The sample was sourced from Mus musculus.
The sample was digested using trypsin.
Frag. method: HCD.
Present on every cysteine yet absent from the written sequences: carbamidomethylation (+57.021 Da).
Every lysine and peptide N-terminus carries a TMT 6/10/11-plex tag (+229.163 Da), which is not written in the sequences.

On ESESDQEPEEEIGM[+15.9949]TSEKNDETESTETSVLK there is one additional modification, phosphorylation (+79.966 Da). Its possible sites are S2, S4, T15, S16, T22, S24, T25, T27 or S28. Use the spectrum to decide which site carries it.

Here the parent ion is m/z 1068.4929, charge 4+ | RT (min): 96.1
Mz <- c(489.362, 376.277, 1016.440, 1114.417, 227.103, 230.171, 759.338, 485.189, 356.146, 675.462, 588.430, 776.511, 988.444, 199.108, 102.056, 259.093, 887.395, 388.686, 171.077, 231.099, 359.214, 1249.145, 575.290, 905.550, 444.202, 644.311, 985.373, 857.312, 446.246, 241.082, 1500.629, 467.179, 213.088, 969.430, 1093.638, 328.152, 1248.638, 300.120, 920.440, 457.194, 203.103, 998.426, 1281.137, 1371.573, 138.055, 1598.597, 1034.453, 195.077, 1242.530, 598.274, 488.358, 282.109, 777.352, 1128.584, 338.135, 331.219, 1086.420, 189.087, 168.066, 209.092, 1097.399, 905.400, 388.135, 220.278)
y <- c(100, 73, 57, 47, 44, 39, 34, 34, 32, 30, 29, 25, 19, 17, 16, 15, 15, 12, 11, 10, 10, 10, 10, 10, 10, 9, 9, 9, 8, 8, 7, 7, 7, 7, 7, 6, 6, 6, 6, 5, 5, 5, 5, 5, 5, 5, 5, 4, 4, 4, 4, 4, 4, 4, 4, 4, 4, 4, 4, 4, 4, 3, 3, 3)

S4, not S2, is consistent with b2 at 446.246 and b3 at 575.290. S4, not T15, is consistent with b5 at 857.312, b6 at 985.373 and b7 at 1114.417. The observation of b5 at 857.312, b6 at 985.373 and b7 at 1114.417 is consistent with S4 and inconsistent with S16. The modification is on S4: ESES[+79.9663]DQEPEEEIGM[+15.9949]TSEKNDETESTETSVLK.

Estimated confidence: very strong, 99%
What each peak is: 102.056: immonium E | 171.077: int. TS-H2O | 189.087: int. TS | 199.108: int. EP-CO | 203.103: int. ET-CO | 209.092: int. EP-H2O | 213.088: int. ET-H2O | 227.103: int. EP | 230.171: tag ion | 231.099: int. ET | 241.082: int. EE-H2O | 259.093: int. EE | 331.219: a1 | 338.135: int. EPE-H2O | 356.146: int. EPE | 359.214: b1 | 376.277: y1 | 388.135: int. EEE | 446.246: b2 | 485.189: int. EPEE | 489.362: y2 | 575.290: b3 | 588.430: y3 | 598.274: int. PEEEI | 644.311: b4-H3PO4 | 675.462: y4 | 759.338: b5-H3PO4 | 776.511: y5 | 857.312: b5 | 887.395: b6-H3PO4 | 905.550: y6 | 985.373: b6 | 1016.440: b7-H3PO4 | 1086.420: a7 | 1093.638: y8 | 1097.399: b7-NH3 | 1114.417: b7 | 1242.530: b9-H3PO4 | 1371.573: b10-H3PO4 | 1500.629: b11-H3PO4 | 1598.597: b11